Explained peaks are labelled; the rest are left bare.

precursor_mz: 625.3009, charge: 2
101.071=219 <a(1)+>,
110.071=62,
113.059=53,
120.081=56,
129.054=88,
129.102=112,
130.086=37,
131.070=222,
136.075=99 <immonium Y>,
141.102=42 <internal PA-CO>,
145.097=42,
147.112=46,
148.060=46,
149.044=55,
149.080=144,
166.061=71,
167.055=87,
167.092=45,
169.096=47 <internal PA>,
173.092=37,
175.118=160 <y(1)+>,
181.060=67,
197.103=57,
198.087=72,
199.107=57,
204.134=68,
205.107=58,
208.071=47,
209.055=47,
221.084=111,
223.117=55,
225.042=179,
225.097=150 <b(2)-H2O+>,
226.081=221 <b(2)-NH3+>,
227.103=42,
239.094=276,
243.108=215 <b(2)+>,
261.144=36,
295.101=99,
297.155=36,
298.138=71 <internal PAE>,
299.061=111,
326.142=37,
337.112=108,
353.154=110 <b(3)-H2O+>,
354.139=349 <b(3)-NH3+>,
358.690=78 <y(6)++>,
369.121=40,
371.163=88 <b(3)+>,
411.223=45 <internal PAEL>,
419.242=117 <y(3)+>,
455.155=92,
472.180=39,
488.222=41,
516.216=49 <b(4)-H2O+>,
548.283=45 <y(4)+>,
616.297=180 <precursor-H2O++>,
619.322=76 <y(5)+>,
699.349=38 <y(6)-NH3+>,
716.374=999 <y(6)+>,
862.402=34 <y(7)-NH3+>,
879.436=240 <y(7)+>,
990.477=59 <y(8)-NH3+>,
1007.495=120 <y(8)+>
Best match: QNQYPAELMR [0.99]
Modifications: none
Elemental formula: C53H84N16O17S
Explained intensity: 56%
Backbone bonds with an ion: 7 of 9
Protein: DNA replication licensing factor MCM7 (MCM7, P33993)
Residues: 123-132
Protein's organism: Homo sapiens
Observed mass: 1248.587 Da
Order not fixed by the main ion series: Q1-N2, L8-M9

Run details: organism=Homo sapiens. The sample: run type: fraction series; strain: HCCLM3; material: cells; health: hepatocellular carcinoma; method: Q Exactive, data-dependent LC-MS/MS. Ions fragmented via HCD.